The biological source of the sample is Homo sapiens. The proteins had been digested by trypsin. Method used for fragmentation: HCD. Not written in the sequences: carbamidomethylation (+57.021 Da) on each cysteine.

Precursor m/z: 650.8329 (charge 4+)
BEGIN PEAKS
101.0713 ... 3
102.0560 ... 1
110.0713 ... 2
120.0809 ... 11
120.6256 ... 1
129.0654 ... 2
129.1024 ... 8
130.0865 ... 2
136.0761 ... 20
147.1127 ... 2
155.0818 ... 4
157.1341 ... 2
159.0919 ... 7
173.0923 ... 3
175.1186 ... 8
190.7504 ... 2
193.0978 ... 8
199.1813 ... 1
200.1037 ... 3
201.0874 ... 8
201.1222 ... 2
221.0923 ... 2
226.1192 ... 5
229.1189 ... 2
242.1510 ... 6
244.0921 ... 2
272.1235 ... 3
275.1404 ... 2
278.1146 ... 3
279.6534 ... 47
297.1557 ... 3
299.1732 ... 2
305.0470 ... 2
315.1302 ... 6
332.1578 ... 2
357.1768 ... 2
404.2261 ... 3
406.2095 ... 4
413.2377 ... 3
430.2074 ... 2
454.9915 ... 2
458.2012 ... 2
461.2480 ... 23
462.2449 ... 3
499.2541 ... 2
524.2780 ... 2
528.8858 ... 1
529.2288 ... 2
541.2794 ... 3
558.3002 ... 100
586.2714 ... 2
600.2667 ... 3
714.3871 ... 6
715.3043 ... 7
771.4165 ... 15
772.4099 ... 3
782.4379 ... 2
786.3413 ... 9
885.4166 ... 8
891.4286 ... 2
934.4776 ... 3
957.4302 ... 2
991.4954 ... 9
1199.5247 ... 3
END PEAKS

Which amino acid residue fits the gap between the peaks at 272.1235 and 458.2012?
Here the gap is 186.0777, a match for tryptophan (W) with its residue mass of 186.0793.

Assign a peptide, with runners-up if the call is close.
AEAWEGAAVAQDLLALGYGGVPGAASR 99%

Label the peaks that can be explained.
558.3002: y6; 279.6534: y6^2+; 461.2480: y5; 136.0761: Imm-Y; 771.4165: y9; 786.3413: b8; 991.4954: y11; 201.0874: b2; 175.1186: y1; 885.4166: b9; 193.0978: internal GY-CO; 715.3043: b7; 159.0919: Imm-W; 315.1302: internal AQD; 242.1510: internal AAV; 714.3871: y8; 226.1192: internal PGA; 155.0818: internal PG; 272.1235: b3; 200.1037: internal AQ; 1199.5247: b12; 934.4776: y10; 404.2261: y4; 173.0923: a2; 413.2377: internal DLLA; 297.1557: internal PGAA; 541.2794: y6-NH3; 278.1146: internal GYG; 101.0713: Imm-Q; 430.2074: a4; 244.0921: internal QD; 221.0923: internal GY; 357.1768: internal QDL; 299.1732: internal VAQ; 201.1222: internal DL-CO; 229.1189: internal DL; 458.2012: b4; 129.0654: internal GA; 102.0560: Imm-E

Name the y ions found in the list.
y1, y4, y5, y6, y8, y9, y10 and y11.